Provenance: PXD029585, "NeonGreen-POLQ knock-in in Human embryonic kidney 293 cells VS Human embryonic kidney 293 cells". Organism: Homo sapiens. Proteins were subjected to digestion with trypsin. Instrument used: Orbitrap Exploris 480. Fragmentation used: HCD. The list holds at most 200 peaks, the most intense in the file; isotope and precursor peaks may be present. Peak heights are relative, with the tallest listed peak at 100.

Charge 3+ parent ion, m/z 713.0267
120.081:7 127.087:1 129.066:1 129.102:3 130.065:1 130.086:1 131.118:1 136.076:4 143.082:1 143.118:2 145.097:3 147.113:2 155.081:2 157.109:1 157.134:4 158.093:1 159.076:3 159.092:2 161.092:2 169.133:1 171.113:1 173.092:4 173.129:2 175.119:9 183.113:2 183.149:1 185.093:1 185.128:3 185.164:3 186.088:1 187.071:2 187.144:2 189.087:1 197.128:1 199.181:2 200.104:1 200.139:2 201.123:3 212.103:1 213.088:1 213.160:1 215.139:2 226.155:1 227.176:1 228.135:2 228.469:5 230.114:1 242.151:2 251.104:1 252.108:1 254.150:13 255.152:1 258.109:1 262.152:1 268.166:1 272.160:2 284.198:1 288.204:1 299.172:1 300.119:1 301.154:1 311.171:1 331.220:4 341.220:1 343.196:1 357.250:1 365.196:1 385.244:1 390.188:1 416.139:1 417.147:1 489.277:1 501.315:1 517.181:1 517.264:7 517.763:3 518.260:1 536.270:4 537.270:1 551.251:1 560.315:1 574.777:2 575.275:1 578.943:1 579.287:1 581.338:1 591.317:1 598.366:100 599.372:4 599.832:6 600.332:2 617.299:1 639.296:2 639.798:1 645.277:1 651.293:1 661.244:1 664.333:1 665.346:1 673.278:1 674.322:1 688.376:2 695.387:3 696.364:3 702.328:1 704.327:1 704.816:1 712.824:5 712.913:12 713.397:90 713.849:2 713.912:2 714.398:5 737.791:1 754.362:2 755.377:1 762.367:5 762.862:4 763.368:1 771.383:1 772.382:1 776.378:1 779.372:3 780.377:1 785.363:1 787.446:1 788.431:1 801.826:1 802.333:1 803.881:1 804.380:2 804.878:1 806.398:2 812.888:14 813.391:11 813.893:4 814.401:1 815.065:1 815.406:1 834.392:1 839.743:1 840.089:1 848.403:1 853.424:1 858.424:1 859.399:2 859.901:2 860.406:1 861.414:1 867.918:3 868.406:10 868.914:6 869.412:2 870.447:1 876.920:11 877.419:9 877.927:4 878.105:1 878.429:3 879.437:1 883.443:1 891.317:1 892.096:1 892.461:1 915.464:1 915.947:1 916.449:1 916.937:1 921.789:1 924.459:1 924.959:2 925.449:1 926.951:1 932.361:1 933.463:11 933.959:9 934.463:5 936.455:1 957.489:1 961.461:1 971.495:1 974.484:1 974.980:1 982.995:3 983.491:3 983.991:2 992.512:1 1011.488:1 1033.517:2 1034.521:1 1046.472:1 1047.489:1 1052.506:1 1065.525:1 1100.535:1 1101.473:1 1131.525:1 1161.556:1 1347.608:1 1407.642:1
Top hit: ATVLQTVFEDYVHSSERR (prob. 0.99)
Mods: none
Calculated mass: 2136.0600 Da
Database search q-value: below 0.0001
Protein's organism: Homo sapiens
Order not shown by the fragments: A1-T2, V7-F8, H13-E16
Peak assignments: 120.08 -> imm F | 136.08 -> imm Y | 145.10 -> a2 | 155.08 -> b2-H2O | 157.11 -> y1-H2O | 158.09 -> y1-NH3 | 173.09 -> b2 | 175.12 -> y1 | 254.15 -> b3-H2O | 255.15 -> b3-H2O M+1 | 272.16 -> b3 | 331.22 -> y2 | 341.22 -> int(VLQ) | 343.20 -> int(LQT) | 357.25 -> a4 | 385.24 -> b4 | 517.26 -> y8^2 | 517.76 -> y8^2 M+1 | 518.26 -> y8^2 M+2 | 574.78 -> y9^2 | 575.28 -> y9^2 M+1 | 617.30 -> y5-NH3 | 639.30 -> y10^2 | 639.80 -> y10^2 M+1 | 754.36 -> y6-NH3 | 762.37 -> y12^2 | 771.38 -> y6 | 772.38 -> y6 M+1 | 803.88 -> y13-H2O^2 | 804.38 -> y13-NH3^2 | 804.88 -> y13-NH3^2 M+1 | 812.89 -> y13^2 | 813.39 -> y13^2 M+1 | 813.89 -> y13^2 M+2 | 814.40 -> y13^2 M+3 | 853.42 -> y7-NH3 | 867.92 -> y14-H2O^2 | 868.41 -> y14-NH3^2 | 868.91 -> y14-NH3^2 M+1 | 869.41 -> y14-NH3^2 M+2 | 870.45 -> y7 | 876.92 -> y14^2 | 877.42 -> y14^2 M+1 | 877.93 -> y14^2 M+2 | 878.43 -> y14^2 M+3 | 924.46 -> y15-H2O^2 | 924.96 -> y15-H2O^2 M+1 | 933.46 -> y15^2 | 933.96 -> y15^2 M+1 | 934.46 -> y15^2 M+2 | 974.48 -> y16-NH3^2 | 974.98 -> y16-NH3^2 M+1 | 983.00 -> y16^2 | 983.49 -> y16^2 M+1 | 983.99 -> y16^2 M+2 | 1033.52 -> y8 | 1034.52 -> y8 M+1 | 1131.53 -> y9-NH3